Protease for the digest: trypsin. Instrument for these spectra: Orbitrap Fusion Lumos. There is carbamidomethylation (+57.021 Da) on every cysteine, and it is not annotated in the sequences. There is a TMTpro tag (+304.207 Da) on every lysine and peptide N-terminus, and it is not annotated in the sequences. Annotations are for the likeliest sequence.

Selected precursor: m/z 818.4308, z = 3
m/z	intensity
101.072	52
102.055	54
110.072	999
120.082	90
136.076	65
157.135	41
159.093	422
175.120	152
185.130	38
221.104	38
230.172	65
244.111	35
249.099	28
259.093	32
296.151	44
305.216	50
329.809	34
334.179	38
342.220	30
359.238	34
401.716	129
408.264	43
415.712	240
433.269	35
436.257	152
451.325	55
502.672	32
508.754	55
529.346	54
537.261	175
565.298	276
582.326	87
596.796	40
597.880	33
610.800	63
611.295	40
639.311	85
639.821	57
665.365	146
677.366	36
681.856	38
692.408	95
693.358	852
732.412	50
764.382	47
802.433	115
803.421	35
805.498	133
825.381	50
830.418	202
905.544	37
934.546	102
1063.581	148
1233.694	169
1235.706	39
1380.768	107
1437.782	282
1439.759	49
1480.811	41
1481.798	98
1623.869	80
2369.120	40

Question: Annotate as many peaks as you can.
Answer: {"175.120": "y1", "359.238": "y3", "529.346": "y5", "692.408": "y6", "805.498": "y7", "934.546": "y8", "1063.581": "y9", "1233.694": "y11", "1380.768": "y12", "1437.782": "y13", "1623.869": "y14", "436.257": "b1", "565.298": "b2", "693.358": "b3", "830.418": "b4", "415.712": "b4++", "508.754": "b5++", "537.261": "b6++", "610.800": "b7++", "639.311": "b8++", "342.220": "y3-NH3", "803.421": "y14-H2O++", "408.264": "a1", "665.365": "a3", "157.135": "int. LA-CO", "185.130": "int. LA", "244.111": "int. WG", "259.093": "int. EE", "334.179": "int. LYG", "101.072": "imm Q", "102.055": "imm E", "110.072": "imm H", "120.082": "imm F", "136.076": "imm Y", "159.093": "imm W", "305.216": "cleaved tag"}

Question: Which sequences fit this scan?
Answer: MEQHWGFGLEELYGLALR, secure

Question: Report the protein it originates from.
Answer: Golgi resident protein GCP60 (Acbd3, Q8BMP6), residues 72 to 89.

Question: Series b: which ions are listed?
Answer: b1, b2, b3, b4, b5, b6, b7 and b8.

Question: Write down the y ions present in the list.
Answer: y1, y3, y5, y6, y7, y8, y9, y11, y12, y13 and y14.